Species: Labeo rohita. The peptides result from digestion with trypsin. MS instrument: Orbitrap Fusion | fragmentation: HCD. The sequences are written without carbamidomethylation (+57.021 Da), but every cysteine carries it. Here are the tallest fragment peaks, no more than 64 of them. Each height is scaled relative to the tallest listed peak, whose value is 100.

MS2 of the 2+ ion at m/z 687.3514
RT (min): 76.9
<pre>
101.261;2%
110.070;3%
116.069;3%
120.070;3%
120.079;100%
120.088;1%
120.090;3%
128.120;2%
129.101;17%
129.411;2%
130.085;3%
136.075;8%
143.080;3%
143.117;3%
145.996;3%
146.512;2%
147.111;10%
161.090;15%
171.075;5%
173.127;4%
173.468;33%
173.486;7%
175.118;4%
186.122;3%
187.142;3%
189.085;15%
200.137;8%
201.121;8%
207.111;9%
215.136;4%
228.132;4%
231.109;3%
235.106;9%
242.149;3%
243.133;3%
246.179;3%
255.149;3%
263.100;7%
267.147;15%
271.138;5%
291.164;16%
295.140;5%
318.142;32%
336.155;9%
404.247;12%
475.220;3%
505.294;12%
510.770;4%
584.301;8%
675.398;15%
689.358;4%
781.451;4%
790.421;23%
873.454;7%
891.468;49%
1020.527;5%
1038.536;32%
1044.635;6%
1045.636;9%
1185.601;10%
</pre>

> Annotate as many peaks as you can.
147.111: y1 +K
291.164: y3 +GS
404.247: y4 +I
505.294: y5 +T
675.398: y7 +GL
790.421: y8 +N[Deamidated]
891.468: y9 +T
1038.536: y10 +F
1185.601: y11 +F
189.085: b2 +TS
336.155: b3 +F
129.101: y1-H2O
130.085: y1-NH3
873.454: y9-H2O
1020.527: y10-H2O
510.770: y10-H2O 2+
584.301: y11-H2O 2+
171.075: b2-H2O
318.142: b3-H2O
161.090: a2
187.142: int LT-CO
207.111: int SF-CO
215.136: int LT
235.106: int SF
267.147: int FF-CO
295.140: int FF
120.079: Imm-F

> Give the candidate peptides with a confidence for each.
TSFFTN[Deamidated]GLTIGSK [high]

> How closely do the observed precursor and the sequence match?
Taking 687.3510 as the calculated m/z, the error equals +0.6 ppm.